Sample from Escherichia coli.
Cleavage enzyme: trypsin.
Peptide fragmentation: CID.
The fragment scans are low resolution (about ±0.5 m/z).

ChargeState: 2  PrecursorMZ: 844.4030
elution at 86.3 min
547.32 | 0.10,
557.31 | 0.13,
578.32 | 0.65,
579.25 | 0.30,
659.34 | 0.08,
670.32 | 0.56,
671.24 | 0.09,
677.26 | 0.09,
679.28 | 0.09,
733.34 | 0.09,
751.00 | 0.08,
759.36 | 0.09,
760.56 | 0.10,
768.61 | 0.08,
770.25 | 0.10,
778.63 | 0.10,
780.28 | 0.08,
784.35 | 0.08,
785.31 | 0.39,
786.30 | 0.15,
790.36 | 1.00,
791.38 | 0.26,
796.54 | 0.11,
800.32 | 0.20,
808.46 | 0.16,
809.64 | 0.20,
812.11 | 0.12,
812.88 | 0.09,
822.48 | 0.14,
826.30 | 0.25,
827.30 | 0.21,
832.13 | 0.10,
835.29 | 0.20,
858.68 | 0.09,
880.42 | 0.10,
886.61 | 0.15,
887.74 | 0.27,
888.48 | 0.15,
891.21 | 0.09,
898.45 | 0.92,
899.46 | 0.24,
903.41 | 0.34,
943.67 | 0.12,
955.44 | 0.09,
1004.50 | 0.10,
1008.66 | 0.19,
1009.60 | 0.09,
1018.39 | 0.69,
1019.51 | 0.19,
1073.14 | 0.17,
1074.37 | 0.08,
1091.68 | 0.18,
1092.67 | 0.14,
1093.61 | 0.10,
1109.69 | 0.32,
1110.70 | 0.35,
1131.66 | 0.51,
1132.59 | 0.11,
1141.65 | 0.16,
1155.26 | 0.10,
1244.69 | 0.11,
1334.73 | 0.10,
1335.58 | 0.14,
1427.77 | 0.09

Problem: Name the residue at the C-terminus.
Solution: L/I, leucine or isoleucine.

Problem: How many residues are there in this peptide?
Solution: 16 amino acid residues.

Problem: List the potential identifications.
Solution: ADEQILDIGDASAQEL (high)

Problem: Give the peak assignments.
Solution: y(5) = 547.32, b(5) = 557.31, b(6) = 670.32, b(6) M+1 = 671.24, y(7) = 733.34, b(7) = 785.31, b(7) M+1 = 786.30, y(8) = 790.36, y(8) M+1 = 791.38, prec-H2O 2+ = 835.29, b(8)-H2O = 880.42, b(8) = 898.45, b(8) M+1 = 899.46, y(9) = 903.41, b(9) = 955.44, y(10) = 1018.39, y(10) M+1 = 1019.51, y(11) = 1131.66, y(11) M+1 = 1132.59, b(11) = 1141.65, y(12) = 1244.69, b(14) = 1427.77

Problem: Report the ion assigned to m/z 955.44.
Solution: Identity of m/z 955.44: b(9) - the first 9 residues (ADEQILDIG), charge 1+.

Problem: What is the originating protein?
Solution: Phosphoglycerate kinase (pgk, Q8XD03), residues 279 to 294.